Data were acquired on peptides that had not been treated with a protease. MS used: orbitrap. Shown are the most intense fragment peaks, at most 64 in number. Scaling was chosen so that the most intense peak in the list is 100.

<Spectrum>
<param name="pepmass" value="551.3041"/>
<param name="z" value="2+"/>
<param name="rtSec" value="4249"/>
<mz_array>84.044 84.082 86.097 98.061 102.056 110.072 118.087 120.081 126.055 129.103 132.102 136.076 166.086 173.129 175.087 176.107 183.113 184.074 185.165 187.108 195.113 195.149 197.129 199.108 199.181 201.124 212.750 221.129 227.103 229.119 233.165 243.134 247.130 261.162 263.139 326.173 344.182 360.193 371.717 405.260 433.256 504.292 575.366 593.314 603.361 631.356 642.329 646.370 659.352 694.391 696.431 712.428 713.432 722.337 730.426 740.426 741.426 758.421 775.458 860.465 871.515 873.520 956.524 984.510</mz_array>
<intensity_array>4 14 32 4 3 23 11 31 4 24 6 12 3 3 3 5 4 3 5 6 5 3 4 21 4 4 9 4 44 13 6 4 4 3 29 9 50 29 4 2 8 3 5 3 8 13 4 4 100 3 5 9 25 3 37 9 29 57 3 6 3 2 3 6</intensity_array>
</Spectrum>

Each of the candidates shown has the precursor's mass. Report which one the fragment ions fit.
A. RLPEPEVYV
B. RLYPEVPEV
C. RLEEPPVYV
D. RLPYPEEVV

B.

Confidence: 0.99
Labelled peaks: 659.352: b_5, 758.421: b_6, 344.182: y_3, 730.426: a_6, 86.097: imm L/I, 229.119: y_2-H2O, 631.356: a_5, 136.076: imm Y, 118.087: y_1, 326.173: y_3-H2O, 433.256: b_3, 984.510: b_8, 84.044: imm E-H2O, 642.329: b_5-NH3, 247.130: y_2, 102.056: imm E, 956.524: a_8, 405.260: a_3